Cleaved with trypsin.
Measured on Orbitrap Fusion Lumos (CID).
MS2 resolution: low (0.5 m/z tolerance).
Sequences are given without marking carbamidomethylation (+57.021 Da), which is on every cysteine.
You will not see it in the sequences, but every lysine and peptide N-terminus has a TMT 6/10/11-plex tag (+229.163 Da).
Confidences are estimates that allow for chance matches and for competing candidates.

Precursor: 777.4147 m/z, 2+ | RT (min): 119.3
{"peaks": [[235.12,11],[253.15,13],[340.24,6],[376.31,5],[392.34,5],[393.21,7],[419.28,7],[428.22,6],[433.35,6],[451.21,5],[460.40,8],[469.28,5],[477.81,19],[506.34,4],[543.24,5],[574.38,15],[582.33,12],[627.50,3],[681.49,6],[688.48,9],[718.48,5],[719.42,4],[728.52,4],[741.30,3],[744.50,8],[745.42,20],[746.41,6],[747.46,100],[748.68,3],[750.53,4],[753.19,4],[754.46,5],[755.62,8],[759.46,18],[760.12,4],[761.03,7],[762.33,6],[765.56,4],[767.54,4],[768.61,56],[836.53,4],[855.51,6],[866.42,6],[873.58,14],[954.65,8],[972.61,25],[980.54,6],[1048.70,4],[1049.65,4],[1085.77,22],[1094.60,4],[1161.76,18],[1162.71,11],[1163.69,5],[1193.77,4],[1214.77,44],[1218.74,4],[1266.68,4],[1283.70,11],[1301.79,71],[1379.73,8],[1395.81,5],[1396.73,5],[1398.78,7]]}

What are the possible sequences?
MVNPTTVLESPH (0.99)

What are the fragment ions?
253.15 = y2, 340.24 = y3, 469.28 = y4, 582.33 = y5, 681.49 = y6, 980.54 = y9, 1094.60 = y10, 1193.77 = y11, 460.40 = b2, 574.38 = b3, 873.58 = b6, 972.61 = b7, 1085.77 = b8, 1214.77 = b9, 1301.79 = b10, 1398.78 = b11, 235.12 = y2-18, 451.21 = y4-18, 754.46 = b5-18, 755.62 = b5-17, 855.51 = b6-18, 954.65 = b7-18, 1283.70 = b10-18, 744.50 = a5, 768.61 = prec-18^2

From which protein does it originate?
E3 ubiquitin-protein ligase HUWE1 (HUWE1, Q7Z6Z7), residues 1209 to 1220.

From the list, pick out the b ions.
b2, b3, b6, b7, b8, b9, b10 and b11.